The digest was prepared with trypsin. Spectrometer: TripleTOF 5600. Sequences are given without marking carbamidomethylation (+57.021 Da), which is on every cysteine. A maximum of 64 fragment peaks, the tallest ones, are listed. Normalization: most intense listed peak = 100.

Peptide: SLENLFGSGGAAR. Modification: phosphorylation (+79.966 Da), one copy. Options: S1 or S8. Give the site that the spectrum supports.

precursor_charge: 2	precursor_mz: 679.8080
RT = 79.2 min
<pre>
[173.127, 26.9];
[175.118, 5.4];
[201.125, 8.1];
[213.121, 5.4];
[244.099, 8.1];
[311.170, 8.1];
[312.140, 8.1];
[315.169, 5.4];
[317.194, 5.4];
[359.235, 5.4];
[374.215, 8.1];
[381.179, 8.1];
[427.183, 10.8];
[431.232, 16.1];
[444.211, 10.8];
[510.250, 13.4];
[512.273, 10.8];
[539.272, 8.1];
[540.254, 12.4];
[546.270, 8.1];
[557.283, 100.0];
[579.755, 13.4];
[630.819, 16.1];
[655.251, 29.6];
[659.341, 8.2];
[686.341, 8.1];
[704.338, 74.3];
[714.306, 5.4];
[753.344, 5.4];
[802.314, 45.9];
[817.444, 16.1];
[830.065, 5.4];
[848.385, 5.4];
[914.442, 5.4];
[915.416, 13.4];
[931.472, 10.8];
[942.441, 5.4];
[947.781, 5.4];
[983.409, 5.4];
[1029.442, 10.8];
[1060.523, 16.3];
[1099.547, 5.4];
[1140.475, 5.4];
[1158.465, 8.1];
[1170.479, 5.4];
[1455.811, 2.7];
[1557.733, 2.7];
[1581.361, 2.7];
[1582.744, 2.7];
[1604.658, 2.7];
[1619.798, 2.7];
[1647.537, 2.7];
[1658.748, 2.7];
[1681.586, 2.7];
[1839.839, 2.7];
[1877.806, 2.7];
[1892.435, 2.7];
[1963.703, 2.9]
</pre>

A fit to y_11^2 at 579.755, y_7 at 655.251 and y_8 at 802.314 is obtained with S8 and not with S1. SLENLFGS[+79.9663]GGAAR, modified at S8.

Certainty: very strong
Explained peaks: 173.127 -> a_2; 175.118 -> y_1; 201.125 -> b_2; 317.194 -> y_3; 374.215 -> y_4; 427.183 -> b_4-NH3; 431.232 -> y_5; 444.211 -> b_4; 539.272 -> b_5-H2O; 557.283 -> b_5; 579.755 -> y_11^2; 630.819 -> parent-H3PO4^2; 655.251 -> y_7; 686.341 -> b_6-H2O; 704.338 -> y_8-H3PO4; 802.314 -> y_8; 817.444 -> y_9-H3PO4; 915.416 -> y_9; 931.472 -> y_10-H3PO4; 1029.442 -> y_10; 1060.523 -> y_11-H3PO4; 1140.475 -> y_11-H2O